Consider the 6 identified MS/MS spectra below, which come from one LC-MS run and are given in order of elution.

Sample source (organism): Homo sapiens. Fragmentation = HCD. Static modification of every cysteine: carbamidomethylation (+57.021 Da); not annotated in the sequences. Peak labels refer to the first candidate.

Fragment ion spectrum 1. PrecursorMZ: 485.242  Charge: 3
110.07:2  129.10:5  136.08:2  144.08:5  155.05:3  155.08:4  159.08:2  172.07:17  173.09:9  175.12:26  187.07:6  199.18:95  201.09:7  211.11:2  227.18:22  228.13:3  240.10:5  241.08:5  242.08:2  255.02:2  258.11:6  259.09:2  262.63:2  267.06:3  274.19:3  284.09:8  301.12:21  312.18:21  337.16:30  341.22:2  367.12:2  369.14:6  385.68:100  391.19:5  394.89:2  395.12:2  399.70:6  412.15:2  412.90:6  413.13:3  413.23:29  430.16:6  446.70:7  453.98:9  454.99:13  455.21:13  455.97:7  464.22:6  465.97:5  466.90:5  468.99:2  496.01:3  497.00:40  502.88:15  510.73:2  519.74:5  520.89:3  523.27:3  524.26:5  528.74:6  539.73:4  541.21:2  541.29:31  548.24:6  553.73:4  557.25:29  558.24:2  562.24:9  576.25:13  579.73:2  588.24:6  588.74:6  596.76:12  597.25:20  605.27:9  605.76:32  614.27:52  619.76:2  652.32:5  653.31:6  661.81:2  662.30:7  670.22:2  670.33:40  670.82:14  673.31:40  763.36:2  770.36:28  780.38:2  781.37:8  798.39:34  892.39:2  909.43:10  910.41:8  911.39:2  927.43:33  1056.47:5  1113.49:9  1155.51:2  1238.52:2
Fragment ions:
175.12: y(1) +R
312.18: y(2) +H
413.23: y(3) +T
541.29: y(4) +Q
670.33: y(5) +E
798.39: y(6) +Q
399.70: y(6)²⁺
927.43: y(7) +E
464.22: y(7)²⁺
1056.47: y(8) +E
528.74: y(8)²⁺
1113.49: y(9) +G
557.25: y(9)²⁺
614.27: y(10)²⁺ +N
670.82: y(11)²⁺ +I
227.18: b(2) +II
341.22: b(3) +N
523.27: y(4)-H2O
524.26: y(4)-NH3
262.63: y(4)-NH3²⁺
652.32: y(5)-H2O
653.31: y(5)-NH3
780.38: y(6)-H2O
781.37: y(6)-NH3
391.19: y(6)-NH3²⁺
909.43: y(7)-H2O
910.41: y(7)-NH3
455.21: y(7)-H2O²⁺
519.74: y(8)-H2O²⁺
548.24: y(9)-H2O²⁺
605.27: y(10)-H2O²⁺
605.76: y(10)-NH3²⁺
661.81: y(11)-H2O²⁺
662.30: y(11)-NH3²⁺
199.18: a(2)
144.08: internal-NG-CO
159.08: internal-GE-CO
172.07: internal-NG
187.07: internal-GE
228.13: internal-IN
240.10: internal-EQ-H2O
241.08: internal-EE-H2O
258.11: internal-EQ
259.09: internal-EE
301.12: internal-NGE
430.16: internal-NGEE
110.07: imm H
Call: IINGEEQEQTHR
Probability correct: 99%

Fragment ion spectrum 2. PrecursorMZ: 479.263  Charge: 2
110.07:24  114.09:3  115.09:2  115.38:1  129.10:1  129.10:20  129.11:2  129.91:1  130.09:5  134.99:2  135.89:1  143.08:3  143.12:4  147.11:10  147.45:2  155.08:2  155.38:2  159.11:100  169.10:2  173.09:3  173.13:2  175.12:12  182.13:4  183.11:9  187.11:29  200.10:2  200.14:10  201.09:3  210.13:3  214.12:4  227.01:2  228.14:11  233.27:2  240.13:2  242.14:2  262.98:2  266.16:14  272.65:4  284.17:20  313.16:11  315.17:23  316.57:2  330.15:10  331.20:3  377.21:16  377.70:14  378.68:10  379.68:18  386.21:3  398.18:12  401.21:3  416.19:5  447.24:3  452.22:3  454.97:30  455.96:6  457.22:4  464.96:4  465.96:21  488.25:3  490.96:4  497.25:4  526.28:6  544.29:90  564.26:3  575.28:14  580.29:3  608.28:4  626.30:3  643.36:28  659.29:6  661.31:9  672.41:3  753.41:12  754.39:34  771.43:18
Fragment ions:
147.11: y(1) +K
284.17: y(2) +H
447.24: y(3) +Y
544.29: y(4) +P
272.65: y(4)²⁺
643.36: y(5) +V
771.43: y(6) +Q
386.21: y(6)²⁺
187.11: b(2) +SV
315.17: b(3) +Q
129.10: y(1)-H2O
130.09: y(1)-NH3
266.16: y(2)-H2O
526.28: y(4)-H2O
754.39: y(6)-NH3
377.70: y(6)-NH3²⁺
169.10: b(2)-H2O
159.11: a(2)
200.14: internal-VQ-CO
228.14: internal-VQ
398.18: internal-PYH
488.25: internal-QVPY
497.25: internal-VPYH
110.07: imm H
Call: SVQVPYHK
Probability correct: 99%

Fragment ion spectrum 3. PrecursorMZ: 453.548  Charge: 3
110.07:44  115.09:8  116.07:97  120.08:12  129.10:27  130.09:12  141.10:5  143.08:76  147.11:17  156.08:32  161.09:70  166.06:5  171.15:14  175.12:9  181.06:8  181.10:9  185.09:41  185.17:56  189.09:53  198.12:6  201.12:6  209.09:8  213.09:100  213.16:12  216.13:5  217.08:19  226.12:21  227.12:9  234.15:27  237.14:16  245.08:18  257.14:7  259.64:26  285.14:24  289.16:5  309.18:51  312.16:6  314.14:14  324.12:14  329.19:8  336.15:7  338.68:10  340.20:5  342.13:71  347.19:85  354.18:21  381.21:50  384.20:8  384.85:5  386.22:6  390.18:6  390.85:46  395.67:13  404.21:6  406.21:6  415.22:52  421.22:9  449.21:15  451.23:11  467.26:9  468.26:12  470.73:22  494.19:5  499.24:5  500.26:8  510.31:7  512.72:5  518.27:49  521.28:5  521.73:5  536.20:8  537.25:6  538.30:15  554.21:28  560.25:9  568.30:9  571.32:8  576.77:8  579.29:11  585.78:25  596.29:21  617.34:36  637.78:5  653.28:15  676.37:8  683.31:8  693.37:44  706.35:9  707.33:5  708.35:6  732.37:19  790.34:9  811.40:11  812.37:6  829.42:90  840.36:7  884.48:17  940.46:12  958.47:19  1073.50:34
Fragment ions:
147.11: y(1) +K
234.15: y(2) +S
381.21: y(3) +F
518.27: y(4) +H
259.64: y(4)²⁺
617.34: y(5) +V
309.18: y(5)²⁺
732.37: y(6) +D
829.42: y(7) +P
415.22: y(7)²⁺
958.47: y(8) +E
1073.50: y(9) +D
537.25: y(9)²⁺
585.78: y(10)²⁺ +P
390.85: y(10)³⁺
189.09: b(2) +ST
129.10: y(1)-H2O
130.09: y(1)-NH3
216.13: y(2)-H2O
500.26: y(4)-H2O
406.21: y(7)-H2O²⁺
940.46: y(8)-H2O
470.73: y(8)-H2O²⁺
576.77: y(10)-H2O²⁺
161.09: a(2)
312.16: internal-PDV
314.14: internal-TPD
324.12: internal-PDE-H2O
342.13: internal-PDE
384.20: internal-VHF
449.21: internal-PDVH
499.24: internal-DVHF
554.21: internal-PDEPD
596.29: internal-PDVHF
653.28: internal-PDEPDV
683.31: internal-PDVHFS
110.07: imm H
120.08: imm F
Call: STPDEPDVHFSK
Probability correct: 99%

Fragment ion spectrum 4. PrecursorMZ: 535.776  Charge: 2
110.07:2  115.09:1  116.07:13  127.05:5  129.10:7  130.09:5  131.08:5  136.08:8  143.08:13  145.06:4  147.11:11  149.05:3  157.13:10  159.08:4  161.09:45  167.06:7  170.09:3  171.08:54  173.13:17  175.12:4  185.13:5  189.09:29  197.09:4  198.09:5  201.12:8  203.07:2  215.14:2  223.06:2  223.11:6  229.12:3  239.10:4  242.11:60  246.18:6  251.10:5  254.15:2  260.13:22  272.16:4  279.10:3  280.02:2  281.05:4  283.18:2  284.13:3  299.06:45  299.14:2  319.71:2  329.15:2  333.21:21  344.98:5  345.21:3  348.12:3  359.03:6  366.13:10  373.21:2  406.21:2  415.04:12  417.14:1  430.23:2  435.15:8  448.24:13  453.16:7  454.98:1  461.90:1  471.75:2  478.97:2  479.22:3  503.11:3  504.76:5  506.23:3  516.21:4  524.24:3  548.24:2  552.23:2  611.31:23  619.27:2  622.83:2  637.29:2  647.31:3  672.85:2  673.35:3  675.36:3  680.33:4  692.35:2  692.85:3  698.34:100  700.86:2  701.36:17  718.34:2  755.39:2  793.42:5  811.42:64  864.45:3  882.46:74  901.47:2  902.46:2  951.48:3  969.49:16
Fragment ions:
147.11: y(1) +K
246.18: y(2) +V
333.21: y(3) +S
448.24: y(4) +D
611.31: y(5) +Y
698.34: y(6) +S
811.42: y(7) +L
406.21: y(7)²⁺
882.46: y(8) +A
969.49: y(9) +S
189.09: b(2) +TS
260.13: b(3) +A
373.21: b(4) +L
129.10: y(1)-H2O
130.09: y(1)-NH3
430.23: y(4)-H2O
680.33: y(6)-H2O
793.42: y(7)-H2O
864.45: y(8)-H2O
951.48: y(9)-H2O
171.08: b(2)-H2O
242.11: b(3)-H2O
161.09: a(2)
345.21: a(4)
131.08: internal-SA-CO
157.13: internal-AL-CO
159.08: internal-SA
173.13: internal-LS-CO
185.13: internal-AL
201.12: internal-LS
203.07: internal-DS
223.11: internal-SY-CO
251.10: internal-SY
254.15: internal-SAL-H2O
272.16: internal-SAL
279.10: internal-YD
348.12: internal-SYD-H2O
366.13: internal-SYD
453.16: internal-SYDS
479.22: internal-LSYD
136.08: imm Y
Call: TSALSYDSVK
Probability correct: 99%

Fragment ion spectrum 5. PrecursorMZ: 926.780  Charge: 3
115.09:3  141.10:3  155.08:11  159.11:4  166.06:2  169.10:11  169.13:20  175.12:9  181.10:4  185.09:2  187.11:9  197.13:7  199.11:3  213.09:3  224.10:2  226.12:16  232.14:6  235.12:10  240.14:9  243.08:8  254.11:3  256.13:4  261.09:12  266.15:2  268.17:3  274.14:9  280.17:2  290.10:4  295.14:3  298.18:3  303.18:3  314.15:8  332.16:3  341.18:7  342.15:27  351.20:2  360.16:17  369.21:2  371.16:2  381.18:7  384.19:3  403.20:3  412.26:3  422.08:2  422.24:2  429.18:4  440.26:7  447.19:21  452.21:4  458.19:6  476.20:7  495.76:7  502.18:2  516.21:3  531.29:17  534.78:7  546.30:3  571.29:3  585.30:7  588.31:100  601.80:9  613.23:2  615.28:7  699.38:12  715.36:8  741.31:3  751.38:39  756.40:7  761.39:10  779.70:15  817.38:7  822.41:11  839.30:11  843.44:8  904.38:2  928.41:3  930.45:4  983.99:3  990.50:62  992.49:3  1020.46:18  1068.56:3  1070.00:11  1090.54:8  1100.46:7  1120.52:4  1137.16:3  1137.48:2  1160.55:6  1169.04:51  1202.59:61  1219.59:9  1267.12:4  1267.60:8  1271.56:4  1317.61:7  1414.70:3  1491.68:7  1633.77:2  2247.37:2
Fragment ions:
175.12: y(1) +R
232.14: y(2) +G
303.18: y(3) +A
588.31: y(6) +PST
751.38: y(7) +Y
822.41: y(8) +A
990.50: y(10) +PA
495.76: y(10)²⁺
1202.59: y(12) +PD
601.80: y(12)²⁺
1317.61: y(13) +D
1491.68: y(15) +SS
403.20: y(8)-NH3²⁺
240.14: internal-PAA
256.13: internal-SVS-H2O
274.14: internal-SVS
290.10: internal-SSD
332.16: internal-AYP
381.18: internal-PDPA
452.21: internal-PDPAA
615.28: internal-PDPAAY
Call: (+42.01)-FLPPTESRMSVSSDPDPAAYPSTAGR
Probability correct: 90%

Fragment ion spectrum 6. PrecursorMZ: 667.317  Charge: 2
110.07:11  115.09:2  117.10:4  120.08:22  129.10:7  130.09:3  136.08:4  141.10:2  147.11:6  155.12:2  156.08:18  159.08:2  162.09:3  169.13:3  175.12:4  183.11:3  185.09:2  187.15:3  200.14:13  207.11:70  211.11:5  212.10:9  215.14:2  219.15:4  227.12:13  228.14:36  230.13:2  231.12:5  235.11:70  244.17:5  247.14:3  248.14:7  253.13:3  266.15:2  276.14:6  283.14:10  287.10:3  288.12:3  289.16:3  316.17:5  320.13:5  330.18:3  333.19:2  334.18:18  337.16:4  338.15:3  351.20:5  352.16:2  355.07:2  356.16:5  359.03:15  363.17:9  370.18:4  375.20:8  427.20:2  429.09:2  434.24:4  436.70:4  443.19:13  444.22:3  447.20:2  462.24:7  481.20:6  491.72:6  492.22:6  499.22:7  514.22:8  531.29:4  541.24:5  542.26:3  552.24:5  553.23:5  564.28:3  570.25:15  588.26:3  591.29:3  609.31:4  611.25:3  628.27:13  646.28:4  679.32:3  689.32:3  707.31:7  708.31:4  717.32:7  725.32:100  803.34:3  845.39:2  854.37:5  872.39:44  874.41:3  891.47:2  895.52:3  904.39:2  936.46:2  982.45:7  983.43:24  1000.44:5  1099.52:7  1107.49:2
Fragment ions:
156.08: y(1) +H
227.12: y(2) +A
356.16: y(3) +E
443.19: y(4) +S
514.22: y(5) +A
628.27: y(6) +N
725.32: y(7) +P
363.17: y(7)²⁺
872.39: y(8) +F
436.70: y(8)²⁺
1099.52: y(10) +VQ
235.11: b(2) +SF
334.18: b(3) +V
462.24: b(4) +Q
338.15: y(3)-H2O
611.25: y(6)-NH3
707.31: y(7)-H2O
854.37: y(8)-H2O
982.45: y(9)-H2O
983.43: y(9)-NH3
491.72: y(9)-H2O²⁺
316.17: b(3)-H2O
444.22: b(4)-H2O
591.29: b(5)-H2O
874.41: b(8)-NH3
207.11: a(2)
434.24: a(4)
159.08: internal-AS
200.14: internal-VQ-CO
212.10: internal-PN
219.15: internal-FV-CO
228.14: internal-VQ
247.14: internal-FV
248.14: internal-QF-CO
276.14: internal-QF
283.14: internal-PNA
288.12: internal-ASE
370.18: internal-PNAS
375.20: internal-FVQ
499.22: internal-PNASE
570.25: internal-PNASEA
110.07: imm H
120.08: imm F
492.22: y(9)-H2O²⁺ iso1
Call: SFVQFPNASEAH
Probability correct: 99%